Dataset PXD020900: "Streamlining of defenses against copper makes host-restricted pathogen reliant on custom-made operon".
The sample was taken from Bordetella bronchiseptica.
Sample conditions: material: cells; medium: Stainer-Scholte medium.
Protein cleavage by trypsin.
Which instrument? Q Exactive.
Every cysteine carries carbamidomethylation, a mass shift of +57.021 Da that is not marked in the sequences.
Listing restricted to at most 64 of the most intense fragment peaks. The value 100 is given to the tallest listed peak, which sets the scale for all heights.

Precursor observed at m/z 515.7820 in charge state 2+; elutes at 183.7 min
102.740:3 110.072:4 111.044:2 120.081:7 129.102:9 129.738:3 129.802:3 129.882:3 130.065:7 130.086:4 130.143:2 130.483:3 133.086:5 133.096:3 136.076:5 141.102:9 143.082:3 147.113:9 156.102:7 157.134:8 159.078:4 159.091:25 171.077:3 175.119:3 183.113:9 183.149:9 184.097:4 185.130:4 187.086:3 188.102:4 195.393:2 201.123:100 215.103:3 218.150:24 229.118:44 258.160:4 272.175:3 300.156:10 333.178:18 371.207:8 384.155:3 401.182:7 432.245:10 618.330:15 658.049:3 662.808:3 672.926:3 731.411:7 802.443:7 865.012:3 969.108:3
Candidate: DLALWVDAK 99%
Precursor mass error: -0.0 ppm
Explained intensity: 70%
Cleavages seen: 7 of 8
Protein: Phenylalanine--tRNA ligase beta subunit (pheT, Q7WKR4)
Residues: 711-719
Neutral mass: 1029.549 Da
Labelled peaks:
147.11  y1+
218.15  y2+
333.18  y3+
432.25  y4+
618.33  y5+
731.41  y6+
802.44  y7+
229.12  b2+
300.16  b3+
129.10  y1-H2O+
130.09  y1-NH3+
201.12  a2+
157.13  internal-LA-CO
185.13  internal-LA
215.10  internal-VD
371.21  internal-ALW
401.18  internal-WVD
159.09  imm. W